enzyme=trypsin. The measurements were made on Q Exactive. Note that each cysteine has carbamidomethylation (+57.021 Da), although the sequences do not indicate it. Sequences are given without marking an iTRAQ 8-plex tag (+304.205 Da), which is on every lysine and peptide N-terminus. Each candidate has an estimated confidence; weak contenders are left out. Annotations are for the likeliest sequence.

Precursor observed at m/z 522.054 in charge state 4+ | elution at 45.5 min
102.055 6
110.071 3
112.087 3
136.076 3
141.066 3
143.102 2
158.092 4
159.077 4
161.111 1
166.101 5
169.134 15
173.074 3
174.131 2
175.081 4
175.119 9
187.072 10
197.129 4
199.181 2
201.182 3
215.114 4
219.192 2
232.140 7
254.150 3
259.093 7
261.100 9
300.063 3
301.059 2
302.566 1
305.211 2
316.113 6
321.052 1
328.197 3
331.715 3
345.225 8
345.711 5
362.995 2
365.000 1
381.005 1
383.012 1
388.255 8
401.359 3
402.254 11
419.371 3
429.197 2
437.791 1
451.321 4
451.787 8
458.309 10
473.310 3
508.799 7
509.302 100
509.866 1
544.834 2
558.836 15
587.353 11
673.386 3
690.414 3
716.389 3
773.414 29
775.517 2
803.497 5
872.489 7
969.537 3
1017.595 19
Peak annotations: 175.119 y1, 232.140 y2, 345.225 y3, 458.309 y4, 587.353 y5, 716.389 y6, 773.414 y7, 872.489 y8, 969.537 y9, 690.414 b4, 345.711 b4²⁺, 803.497 b5, 402.254 b5²⁺, 451.787 b6²⁺, 1017.595 b7, 509.302 b7²⁺, 558.836 b8²⁺, 158.092 y1-NH3, 215.114 y2-NH3, 328.197 y3-NH3, 673.386 b4-NH3, 141.066 internal-TG-H2O, 159.077 internal-TG, 169.134 internal-VP-CO, 187.072 internal-GE, 197.129 internal-VP, 254.150 internal-PVG, 259.093 internal-EE, 316.113 internal-GEE, 429.197 internal-GEEL, 102.055 imm E, 112.087 imm R-NH3, 305.211 intact tag
Possible sequences:
1. RTGAIVDVPVGEELLGR (almost certain)
Mods: only the fixed ones | Matched intensity: 78% | Measured neutral mass: 2084.187 Da